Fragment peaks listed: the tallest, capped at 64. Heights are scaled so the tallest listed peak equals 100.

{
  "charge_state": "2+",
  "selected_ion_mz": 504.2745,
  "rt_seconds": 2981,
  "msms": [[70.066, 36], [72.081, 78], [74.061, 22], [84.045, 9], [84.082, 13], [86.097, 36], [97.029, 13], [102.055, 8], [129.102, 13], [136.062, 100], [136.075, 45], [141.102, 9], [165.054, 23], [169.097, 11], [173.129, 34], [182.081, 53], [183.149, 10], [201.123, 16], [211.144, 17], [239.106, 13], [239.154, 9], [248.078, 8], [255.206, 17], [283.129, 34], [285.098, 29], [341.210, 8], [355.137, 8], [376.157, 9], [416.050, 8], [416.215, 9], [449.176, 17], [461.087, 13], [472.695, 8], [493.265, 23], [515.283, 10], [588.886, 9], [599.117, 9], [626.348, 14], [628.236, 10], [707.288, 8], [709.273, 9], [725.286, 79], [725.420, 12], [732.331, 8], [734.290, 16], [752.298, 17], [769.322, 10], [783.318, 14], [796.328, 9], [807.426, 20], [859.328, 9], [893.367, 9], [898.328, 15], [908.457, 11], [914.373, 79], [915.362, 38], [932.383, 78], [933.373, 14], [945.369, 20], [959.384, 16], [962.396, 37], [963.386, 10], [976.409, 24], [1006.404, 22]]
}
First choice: VTGKEPLTY [very high, 99%]
Calculated mass: 1006.5335 Da | Precursor mass error: +0.9 ppm | Explained intensity: 33% | Bonds covered: 4 of 8 | Taxon: Homo sapiens
Annotated peaks: immonium P at 70.066, immonium V at 72.081, immonium T at 74.061, immonium E-H2O at 84.045, immonium K-NH3 at 84.082, immonium L/I at 86.097, immonium E at 102.055, immonium Y at 136.075, a2 at 173.129, y1 at 182.081, b2 at 201.123, y2 at 283.129, internal TGKE at 416.215, y4 at 493.265, b5 at 515.283, b7 at 725.420, y7 at 807.426

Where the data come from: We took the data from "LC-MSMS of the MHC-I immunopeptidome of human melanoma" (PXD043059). Sample species: Homo sapiens. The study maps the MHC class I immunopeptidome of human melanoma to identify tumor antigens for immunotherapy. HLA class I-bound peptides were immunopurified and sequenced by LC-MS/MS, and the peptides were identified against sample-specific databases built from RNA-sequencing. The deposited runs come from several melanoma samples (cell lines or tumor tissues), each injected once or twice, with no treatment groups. Tissue or cell lysis in CHAPS buffer, MHC I immunoprecipitation with W6/32 antibody beads, acid elution, C18 stage-tip peptide isolation; nanoLC-MS/MS on Orbitrap (Q Exactive HF / HF-X), positive mode, data-dependent acquisition. The spectra come from peptides that were not subjected to protease digestion.